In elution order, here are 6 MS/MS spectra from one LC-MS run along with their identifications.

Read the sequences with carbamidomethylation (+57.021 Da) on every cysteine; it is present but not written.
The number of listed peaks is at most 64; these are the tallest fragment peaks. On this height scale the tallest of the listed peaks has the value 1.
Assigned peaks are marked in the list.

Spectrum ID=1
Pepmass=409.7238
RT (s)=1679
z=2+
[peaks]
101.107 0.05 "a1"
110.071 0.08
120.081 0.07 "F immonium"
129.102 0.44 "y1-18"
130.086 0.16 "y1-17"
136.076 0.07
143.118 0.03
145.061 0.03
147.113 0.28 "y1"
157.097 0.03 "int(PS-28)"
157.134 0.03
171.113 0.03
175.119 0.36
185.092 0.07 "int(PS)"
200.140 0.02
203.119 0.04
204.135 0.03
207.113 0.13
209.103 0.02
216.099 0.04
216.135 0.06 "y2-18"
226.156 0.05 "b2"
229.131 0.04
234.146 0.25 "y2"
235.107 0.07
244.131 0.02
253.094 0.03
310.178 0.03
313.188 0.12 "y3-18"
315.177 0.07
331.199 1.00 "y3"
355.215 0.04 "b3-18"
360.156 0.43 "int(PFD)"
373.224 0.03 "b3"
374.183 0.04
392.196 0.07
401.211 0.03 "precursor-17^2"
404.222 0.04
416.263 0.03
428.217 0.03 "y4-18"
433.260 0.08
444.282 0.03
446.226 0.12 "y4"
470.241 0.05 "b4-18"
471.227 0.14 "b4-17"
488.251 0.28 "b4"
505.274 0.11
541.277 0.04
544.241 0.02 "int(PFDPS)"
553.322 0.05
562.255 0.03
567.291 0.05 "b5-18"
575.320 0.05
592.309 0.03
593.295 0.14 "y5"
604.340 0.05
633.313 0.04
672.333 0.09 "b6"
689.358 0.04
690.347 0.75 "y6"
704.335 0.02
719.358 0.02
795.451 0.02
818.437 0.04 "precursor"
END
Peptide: KPFDPSK, probability 99%
Formula: C38H59N9O11; From protein: C2HC/C3H-type domain-containing protein (g.35379, A0A1B6F175); Residues the ladder does not order: none

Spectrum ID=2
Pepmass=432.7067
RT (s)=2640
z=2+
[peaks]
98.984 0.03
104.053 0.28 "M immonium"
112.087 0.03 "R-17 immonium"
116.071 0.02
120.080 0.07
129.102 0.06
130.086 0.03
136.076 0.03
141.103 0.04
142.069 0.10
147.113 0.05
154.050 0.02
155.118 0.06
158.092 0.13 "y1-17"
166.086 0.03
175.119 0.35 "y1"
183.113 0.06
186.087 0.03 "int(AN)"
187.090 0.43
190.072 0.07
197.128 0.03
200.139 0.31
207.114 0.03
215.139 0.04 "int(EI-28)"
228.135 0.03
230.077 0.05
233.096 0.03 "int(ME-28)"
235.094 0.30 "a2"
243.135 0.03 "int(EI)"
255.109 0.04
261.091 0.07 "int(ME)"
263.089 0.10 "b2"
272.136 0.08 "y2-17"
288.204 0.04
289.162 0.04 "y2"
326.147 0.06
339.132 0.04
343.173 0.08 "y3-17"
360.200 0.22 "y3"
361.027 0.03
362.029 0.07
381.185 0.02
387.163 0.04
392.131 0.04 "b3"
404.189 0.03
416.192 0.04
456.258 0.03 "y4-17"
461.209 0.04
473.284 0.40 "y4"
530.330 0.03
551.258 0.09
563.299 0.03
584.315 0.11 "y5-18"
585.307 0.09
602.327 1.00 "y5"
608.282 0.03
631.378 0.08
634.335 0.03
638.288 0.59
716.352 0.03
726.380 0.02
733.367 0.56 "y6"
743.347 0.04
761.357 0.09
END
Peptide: MMEIANR, probability 99%
Formula: C34H61N11O11S2; From protein: Uncharacterized protein (g.14412, A0A1B6EI83); Residues the ladder does not order: none

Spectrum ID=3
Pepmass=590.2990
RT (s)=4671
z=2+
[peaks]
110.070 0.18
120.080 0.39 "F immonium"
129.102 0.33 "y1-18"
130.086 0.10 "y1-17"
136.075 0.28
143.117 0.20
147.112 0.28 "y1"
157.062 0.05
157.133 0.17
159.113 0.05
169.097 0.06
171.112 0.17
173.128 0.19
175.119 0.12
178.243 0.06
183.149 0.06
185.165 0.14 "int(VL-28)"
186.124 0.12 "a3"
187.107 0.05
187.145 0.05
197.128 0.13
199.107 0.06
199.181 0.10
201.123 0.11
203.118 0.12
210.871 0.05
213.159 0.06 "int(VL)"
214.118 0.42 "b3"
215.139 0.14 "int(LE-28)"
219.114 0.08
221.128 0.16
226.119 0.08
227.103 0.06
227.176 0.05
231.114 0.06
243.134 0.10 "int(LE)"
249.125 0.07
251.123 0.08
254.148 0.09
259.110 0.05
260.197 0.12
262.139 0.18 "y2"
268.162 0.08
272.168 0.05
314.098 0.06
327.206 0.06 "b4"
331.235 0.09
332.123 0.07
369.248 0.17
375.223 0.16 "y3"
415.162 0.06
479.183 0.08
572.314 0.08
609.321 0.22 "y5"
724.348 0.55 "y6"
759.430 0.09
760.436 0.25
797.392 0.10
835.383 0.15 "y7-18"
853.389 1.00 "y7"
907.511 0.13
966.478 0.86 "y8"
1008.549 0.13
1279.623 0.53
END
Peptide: GGVLEDSFLDK, probability 99%
Formula: C52H82N12O19; From protein: T-complex protein 1 subunit beta (g.11956, A0A1B6GB87); Residues the ladder does not order: G1-V3, S7-F8

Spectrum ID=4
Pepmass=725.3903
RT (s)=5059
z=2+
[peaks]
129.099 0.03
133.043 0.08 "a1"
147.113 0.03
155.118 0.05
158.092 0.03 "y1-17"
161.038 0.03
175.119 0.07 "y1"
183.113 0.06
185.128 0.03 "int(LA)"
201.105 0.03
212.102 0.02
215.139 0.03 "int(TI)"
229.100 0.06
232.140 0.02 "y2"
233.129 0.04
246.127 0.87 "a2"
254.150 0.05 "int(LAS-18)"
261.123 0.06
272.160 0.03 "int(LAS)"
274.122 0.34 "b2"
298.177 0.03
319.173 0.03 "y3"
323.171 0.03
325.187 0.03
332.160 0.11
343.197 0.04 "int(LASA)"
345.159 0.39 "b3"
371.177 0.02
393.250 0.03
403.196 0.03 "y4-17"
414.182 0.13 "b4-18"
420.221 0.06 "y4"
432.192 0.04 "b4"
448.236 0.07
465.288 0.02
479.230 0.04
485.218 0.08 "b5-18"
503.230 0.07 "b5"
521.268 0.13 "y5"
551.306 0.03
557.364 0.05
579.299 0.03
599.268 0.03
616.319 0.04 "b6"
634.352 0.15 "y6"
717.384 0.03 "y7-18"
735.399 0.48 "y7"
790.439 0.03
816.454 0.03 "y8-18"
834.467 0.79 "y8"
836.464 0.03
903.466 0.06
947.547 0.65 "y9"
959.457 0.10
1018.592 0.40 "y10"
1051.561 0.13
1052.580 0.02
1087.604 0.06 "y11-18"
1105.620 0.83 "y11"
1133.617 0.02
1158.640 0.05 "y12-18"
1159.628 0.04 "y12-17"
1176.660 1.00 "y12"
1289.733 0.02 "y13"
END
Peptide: CLASAIVTITTSGR, probability 99%
Formula: C60H108N18O21S; Residues the ladder does not order: none

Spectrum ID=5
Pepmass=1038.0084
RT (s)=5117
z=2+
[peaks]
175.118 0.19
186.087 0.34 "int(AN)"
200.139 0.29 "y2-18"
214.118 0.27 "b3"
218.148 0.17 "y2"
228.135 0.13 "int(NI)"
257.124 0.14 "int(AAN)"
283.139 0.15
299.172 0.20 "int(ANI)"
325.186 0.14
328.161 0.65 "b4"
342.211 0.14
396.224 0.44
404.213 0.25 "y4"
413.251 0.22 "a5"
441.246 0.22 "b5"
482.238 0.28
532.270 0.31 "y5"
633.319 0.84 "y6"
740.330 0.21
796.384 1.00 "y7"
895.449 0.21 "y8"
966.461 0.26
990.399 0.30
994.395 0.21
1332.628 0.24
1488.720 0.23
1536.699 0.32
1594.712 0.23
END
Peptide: AAANIVGFDSYAVYTQGEAK, probability 90%
Formula: C93H139N23O31; From protein: Uncharacterized protein (g.28463, A0A1B6EMM3); Residues the ladder does not order: V6-A12, G17-E18, A19-K20

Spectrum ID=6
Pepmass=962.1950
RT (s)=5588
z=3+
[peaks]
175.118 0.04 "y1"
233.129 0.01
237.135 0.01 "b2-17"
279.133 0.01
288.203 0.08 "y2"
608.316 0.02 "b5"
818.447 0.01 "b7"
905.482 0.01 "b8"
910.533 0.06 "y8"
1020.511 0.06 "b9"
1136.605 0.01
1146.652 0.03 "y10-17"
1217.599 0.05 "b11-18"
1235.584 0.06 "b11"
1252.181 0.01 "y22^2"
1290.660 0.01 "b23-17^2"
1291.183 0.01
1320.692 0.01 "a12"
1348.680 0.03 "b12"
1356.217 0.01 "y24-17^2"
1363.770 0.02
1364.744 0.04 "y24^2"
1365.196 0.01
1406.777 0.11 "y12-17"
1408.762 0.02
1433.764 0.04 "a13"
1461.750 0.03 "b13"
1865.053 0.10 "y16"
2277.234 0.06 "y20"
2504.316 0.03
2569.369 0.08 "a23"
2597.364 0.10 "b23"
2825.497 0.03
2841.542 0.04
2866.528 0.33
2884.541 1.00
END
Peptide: RPQPEPISDNTLIPYPRPPLSVELR, probability 99%
Formula: C130H210N36O38; From protein: Uncharacterized protein (g.11475, A0A1B6G8X8); Residues the ladder does not order: P2-Q3, P4-E5, P6-I7, N10-T11, P14-R17, P18-E23

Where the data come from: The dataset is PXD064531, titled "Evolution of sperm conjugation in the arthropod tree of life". Sample details: organism: Cuerna striata; material: spermatostyles (pooled from several males); extract: SDS-PAGE gel slice, in-gel tryptic digest; fraction: gel slice 3. The digesting enzyme was trypsin. Source instrument: Orbitrap Fusion Lumos.